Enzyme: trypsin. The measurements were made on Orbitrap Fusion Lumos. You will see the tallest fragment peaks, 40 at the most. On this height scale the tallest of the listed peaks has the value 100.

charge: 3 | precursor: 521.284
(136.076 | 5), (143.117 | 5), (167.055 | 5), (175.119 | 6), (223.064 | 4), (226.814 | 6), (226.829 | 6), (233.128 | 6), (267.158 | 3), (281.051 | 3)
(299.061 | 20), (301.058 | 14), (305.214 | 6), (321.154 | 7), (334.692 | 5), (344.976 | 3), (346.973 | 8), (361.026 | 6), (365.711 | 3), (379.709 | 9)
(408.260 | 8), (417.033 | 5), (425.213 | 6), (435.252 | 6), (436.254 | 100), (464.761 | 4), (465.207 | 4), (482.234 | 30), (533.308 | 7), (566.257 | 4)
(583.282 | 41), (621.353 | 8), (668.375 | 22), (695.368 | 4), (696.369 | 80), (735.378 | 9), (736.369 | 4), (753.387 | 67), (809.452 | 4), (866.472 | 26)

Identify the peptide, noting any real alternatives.
[+304.2071]-MPYIGLTGSYR
Match probability: 99%
Competing matches: none close

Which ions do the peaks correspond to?
immonium Y (136.076); y1 (175.119); whole tag (305.214); y2-NH3 (321.154); a1 (408.260); y3 (425.213); b1 (436.254); y4-NH3 (465.207); y4 (482.234); b2 (533.308); y5-NH3 (566.257); y5 (583.282); a3 (668.375); b3 (696.369); y7-H2O (735.378); y7 (753.387); b4 (809.452); b5 (866.472)

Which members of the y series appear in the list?
y1, y3, y4, y5 and y7.

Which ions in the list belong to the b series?
b1, b2, b3, b4 and b5.